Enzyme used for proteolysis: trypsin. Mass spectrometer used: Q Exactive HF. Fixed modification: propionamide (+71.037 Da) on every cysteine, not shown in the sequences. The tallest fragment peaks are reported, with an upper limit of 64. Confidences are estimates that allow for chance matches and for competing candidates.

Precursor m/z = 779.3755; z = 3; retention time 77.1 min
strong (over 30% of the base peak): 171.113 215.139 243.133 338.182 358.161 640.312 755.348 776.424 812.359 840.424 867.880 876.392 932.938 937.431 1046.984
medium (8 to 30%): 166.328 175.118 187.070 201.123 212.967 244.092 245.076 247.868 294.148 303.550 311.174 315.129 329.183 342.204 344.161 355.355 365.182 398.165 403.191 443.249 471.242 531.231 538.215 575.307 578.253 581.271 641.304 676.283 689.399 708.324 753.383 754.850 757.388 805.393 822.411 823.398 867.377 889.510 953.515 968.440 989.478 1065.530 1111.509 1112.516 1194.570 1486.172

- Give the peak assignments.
  b2 171.113, y2 294.148, b4-H2O 311.174, int(GEQ) 315.129, b4 329.183, y3 365.182, y5 640.312, y6-CH4SO 689.399, b7 708.324, y6 753.383, y7-H2O 822.411, y7-NH3 823.398, y7 840.424, y8-CH4SO 889.510, y8 953.515, b9 968.440

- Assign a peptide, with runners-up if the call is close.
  {"AVTGYTDPYTGEQISLFQAM(+15.99)K": "99%"}
Likely also present: LEDLLQDAQDEKDQLNEYR (3+, m/z 779.04): y1 175.118, b2 243.133, y2 338.182, b3 358.161, b4 471.242, y4 581.271, y8 1065.530, y9 1194.570